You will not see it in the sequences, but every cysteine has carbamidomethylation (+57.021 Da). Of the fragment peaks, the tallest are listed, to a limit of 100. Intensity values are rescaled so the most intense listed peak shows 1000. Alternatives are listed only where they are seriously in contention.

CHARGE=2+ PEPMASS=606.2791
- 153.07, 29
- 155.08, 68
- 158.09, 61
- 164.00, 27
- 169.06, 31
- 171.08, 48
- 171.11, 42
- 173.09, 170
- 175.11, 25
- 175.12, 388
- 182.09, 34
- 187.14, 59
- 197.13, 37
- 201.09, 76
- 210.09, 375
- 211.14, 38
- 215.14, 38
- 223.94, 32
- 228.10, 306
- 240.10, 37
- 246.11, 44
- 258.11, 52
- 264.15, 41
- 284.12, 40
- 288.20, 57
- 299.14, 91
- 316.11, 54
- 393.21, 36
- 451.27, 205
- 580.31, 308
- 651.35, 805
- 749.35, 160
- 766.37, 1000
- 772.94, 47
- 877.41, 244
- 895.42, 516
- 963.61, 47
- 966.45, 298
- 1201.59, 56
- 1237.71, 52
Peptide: GSTAEN(+0.98)AEYLR, near certain, 99%
Modifications: deamidation on N6
Chemical formula: C50H78N14O21
Calculated mass: 1210.5466 Da
Share of listed intensity explained: 80%
Bonds covered: 8 of 10
Protein match: Epidermal growth factor receptor (EGFR, P00533)
Residues: 1189-1199
Precursor neutral mass: 1210.544 Da
Order taken from the database: G1-T3
Interpreted peaks:
- y_6, 766.37
- y_5, 651.35
- y_7, 895.42
- y_1, 175.12
- y_4, 580.31
- b_3-H2O, 228.10
- y_8, 966.45
- y_7-H2O, 877.41
- y_3, 451.27
- TA internal, 173.09
- y_6-NH3, 749.35
- b_4-H2O, 299.14
- AE internal, 201.09
- TA-H2O internal, 155.08
- y_1-NH3, 158.09
- y_2, 288.20
- AEN(+0.98) internal, 316.11
- b_3, 246.11

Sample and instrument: Organism(s): Homo sapiens. Human A431 epidermoid carcinoma cells were treated with hexyl aminolevulinate photodynamic therapy (HAL-PDT) with red light and harvested 30 min later. Reversibly oxidized thiol proteins were enriched by biotinylation and identified by mass spectrometry, to find redox-regulated proteins after PDT. Protease: trypsin. Peptides were fragmented with HCD.